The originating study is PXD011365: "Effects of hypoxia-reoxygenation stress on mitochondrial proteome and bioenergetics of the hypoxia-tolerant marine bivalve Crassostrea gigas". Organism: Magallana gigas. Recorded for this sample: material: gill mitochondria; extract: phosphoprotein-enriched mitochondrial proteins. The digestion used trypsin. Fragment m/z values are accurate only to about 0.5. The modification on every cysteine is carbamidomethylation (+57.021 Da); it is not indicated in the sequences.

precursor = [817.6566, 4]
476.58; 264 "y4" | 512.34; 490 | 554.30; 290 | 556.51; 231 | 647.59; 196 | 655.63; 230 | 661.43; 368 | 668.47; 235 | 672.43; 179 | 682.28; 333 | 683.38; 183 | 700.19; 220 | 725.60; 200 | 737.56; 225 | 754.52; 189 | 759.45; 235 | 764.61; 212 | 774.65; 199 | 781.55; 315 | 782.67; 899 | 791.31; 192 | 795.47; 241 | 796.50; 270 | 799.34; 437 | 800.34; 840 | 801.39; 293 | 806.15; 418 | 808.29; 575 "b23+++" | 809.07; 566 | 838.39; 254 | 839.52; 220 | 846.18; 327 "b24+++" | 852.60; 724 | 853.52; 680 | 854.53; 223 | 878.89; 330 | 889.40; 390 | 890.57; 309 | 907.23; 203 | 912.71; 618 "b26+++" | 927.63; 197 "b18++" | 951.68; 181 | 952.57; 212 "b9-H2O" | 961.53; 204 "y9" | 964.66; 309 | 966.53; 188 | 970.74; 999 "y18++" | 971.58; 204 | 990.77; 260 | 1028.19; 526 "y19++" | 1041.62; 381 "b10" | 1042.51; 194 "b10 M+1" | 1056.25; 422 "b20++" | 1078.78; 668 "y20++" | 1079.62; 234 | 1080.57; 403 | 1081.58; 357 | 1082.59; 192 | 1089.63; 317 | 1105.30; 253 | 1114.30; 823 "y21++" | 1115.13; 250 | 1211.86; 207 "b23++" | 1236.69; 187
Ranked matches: {"HGGMDIEETAATDPDSIIKEPVDIVTGVTEK": "firm, 99%"}
Calculated monoisotopic mass: 3266.5864 Da
Precursor mass error: +3.3 ppm
Share of listed intensity explained: 30%
Bond coverage: 11 of 30
Observed mass: 3266.597 Da